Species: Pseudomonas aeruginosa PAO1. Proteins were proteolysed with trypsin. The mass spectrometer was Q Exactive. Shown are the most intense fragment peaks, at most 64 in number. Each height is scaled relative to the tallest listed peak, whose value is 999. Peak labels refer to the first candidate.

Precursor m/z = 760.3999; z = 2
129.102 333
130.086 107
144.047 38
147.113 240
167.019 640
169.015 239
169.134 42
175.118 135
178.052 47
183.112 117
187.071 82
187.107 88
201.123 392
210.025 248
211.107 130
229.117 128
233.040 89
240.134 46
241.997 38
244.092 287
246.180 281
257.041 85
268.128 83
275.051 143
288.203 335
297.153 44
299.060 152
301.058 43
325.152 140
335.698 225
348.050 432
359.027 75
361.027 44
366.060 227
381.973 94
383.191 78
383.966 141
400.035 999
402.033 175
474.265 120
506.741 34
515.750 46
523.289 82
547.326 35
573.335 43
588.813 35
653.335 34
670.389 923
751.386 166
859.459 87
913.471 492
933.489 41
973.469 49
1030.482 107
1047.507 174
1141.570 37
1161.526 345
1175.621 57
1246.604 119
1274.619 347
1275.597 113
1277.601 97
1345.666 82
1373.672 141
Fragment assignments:
1274.619 b12
1161.526 b11
129.102 y1-H2O
246.180 y2
147.113 y1
751.386 p-H2O²⁺
1373.672 b13
130.086 y1-NH3
1030.482 b10
973.469 b9
515.750 b10²⁺
547.326 y5
506.741 b10-H2O²⁺
Suggested sequence: GSSQSLRQEGMIVK
Probability: 90%
Precursor mass error: +1.9 ppm
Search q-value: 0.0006
From protein: Adenosylhomocysteinase (ahcY, Q9I685)
Precursor neutral mass: 1518.785 Da
Order not fixed by the main ion series: G1-E9